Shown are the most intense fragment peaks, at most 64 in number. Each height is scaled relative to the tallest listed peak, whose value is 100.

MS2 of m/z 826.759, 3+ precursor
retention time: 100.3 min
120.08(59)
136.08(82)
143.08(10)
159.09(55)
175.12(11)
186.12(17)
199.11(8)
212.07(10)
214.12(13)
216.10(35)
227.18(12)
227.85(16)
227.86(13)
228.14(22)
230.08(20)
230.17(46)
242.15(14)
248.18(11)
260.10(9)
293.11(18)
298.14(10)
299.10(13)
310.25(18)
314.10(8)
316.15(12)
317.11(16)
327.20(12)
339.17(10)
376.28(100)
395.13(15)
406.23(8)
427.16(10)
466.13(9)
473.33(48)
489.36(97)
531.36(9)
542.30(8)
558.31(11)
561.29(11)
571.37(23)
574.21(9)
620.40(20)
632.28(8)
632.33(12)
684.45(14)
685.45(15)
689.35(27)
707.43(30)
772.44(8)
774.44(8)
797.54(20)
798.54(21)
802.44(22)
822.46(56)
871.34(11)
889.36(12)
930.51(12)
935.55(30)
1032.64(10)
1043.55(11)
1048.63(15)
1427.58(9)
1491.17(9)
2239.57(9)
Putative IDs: {"DNSQEDSLSQINVLIDSMIK(tmt)": "confident"}
PTMs: a TMT 6/10/11-plex tag on K20
Chemical formula: C101[13C]4H177N26[15N]O39S
Calculated monoisotopic mass: 2477.2522 Da
Backbone bonds with an ion: 11 of 19
Observed mass: 2477.255 Da
Residues the ladder does not order: D1-N2, Q4-E5, D6-L8, S9-V13
Marked peaks: y1 (376.28) | y2 (489.36) | y3 (620.40) | y4 (707.43) | y5 (822.46) | y6 (935.55) | y7 (1048.63) | b2 (230.08) | b3 (317.11) | b5 (574.21) | b8 (889.36) | b2-H2O (212.07) | b3-H2O (299.10) | b4-H2O (427.16) | b8-H2O (871.34) | DSL-H2O internal (298.14) | DSL internal (316.15) | INV internal (327.20) | intact tag (230.17)

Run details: Sample: Drosophila melanogaster. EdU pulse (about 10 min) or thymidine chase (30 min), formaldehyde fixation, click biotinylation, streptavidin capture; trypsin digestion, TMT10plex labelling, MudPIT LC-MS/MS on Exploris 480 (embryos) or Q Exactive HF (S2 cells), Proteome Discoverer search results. Enzymatic digestion was performed using trypsin. The data were collected using HCD fragmentation.